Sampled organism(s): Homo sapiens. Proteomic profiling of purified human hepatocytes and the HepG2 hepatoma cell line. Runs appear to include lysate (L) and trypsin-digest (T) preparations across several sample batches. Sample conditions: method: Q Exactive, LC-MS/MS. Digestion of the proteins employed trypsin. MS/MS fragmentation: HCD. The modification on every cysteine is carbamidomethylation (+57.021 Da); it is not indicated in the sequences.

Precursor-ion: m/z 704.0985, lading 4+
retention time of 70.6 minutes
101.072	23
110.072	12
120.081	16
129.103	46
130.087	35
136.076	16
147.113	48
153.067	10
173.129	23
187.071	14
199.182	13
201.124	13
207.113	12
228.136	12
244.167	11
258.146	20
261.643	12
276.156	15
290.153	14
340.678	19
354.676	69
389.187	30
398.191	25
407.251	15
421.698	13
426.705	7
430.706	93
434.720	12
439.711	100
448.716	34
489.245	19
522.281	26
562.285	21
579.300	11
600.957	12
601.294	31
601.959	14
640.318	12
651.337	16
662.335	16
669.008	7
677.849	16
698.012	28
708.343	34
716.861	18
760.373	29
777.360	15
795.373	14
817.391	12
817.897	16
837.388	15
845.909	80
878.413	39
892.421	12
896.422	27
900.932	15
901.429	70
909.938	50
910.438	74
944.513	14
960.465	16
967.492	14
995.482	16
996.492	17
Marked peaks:
m/z 439.711: b8-H2O++
m/z 845.909: y15++
m/z 910.438: y16++ isotope
m/z 901.429: y16-NH3++
m/z 354.676: b6++
m/z 909.938: y16++
m/z 147.113: y1
m/z 129.103: y1-H2O
m/z 878.413: b8-H2O
m/z 130.087: y1-NH3
m/z 448.716: b8++
m/z 708.343: b6
m/z 389.187: b7-H2O++
m/z 760.373: y13++
m/z 896.422: b8
m/z 522.281: b4
m/z 398.191: b7++
m/z 101.072: immonium Q
m/z 173.129: int(TV-CO)
m/z 562.285: b10++
m/z 258.146: y2-H2O
m/z 489.245: b9-H2O++
m/z 716.861: y12++
m/z 996.492: b9 isotope
m/z 651.337: y11++
m/z 817.897: y14++ isotope
m/z 995.482: b9
m/z 777.360: b7-H2O
m/z 900.932: y16-H2O++
m/z 276.156: y2
m/z 407.251: b3
m/z 837.388: y15-NH3++
m/z 290.153: b5++
m/z 187.071: int(GE)
m/z 944.513: y8
m/z 967.492: a9
m/z 795.373: b7
m/z 201.124: int(TV)
m/z 817.391: y14++
m/z 110.072: immonium H
m/z 261.643: b4++
m/z 228.136: int(VQ)
m/z 579.300: b5
Sequences that fit:
1. RLHDGESTVQGNSMLEDRPTSNLEK 99%
Modified residues: none
Formula: C114H189N37O44S
Calculated monoisotopic mass: 2812.3410 Da
Share of listed intensity explained: 76%
Source protein: Unconventional myosin-VIIa (MYO7A, Q13402)
Residues: 1129-1153
Organism: Homo sapiens
Observed mass: 2812.365 Da
Stretches of unproven order: R1-H3, L15-D17, R18-L23